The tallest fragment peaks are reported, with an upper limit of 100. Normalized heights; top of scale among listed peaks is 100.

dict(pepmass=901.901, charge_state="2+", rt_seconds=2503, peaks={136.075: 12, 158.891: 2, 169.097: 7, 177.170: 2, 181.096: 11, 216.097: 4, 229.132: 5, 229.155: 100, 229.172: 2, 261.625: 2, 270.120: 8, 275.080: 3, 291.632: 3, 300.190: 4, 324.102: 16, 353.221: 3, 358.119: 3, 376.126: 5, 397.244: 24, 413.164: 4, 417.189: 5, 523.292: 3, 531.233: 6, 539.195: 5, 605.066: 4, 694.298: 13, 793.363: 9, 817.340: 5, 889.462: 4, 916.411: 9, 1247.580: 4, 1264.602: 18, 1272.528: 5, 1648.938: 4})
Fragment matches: y2 = 270.120, y3 = 417.189, y4 = 531.233, y5 = 694.298, y6 = 793.363, y10 = 1264.602, b2 = 324.102, b4 = 539.195, y10-NH3 = 1247.580, internal C[+57.0215]NT-H2O = 358.119, internal C[+57.0215]NT = 376.126, internal FLVY = 523.292, immonium Y = 136.075
Peptide: YC[+57.0215]NTPNFLVYNFHN (0.99)
Modified residues: carbamidomethylation on C2
Formula: C83H111N21O23S
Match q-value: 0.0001
Protein: N-acetyltransferase ESCO2 (Esco2, Q8CIB9)
Residues the ladder does not order: Y1-C2, N3-T4, P5-L8, H13-N14

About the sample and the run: Organism of origin: Mus musculus. The peptides result from digestion with trypsin. Tandem mass spectra were obtained on Q Exactive by means of HCD fragmentation.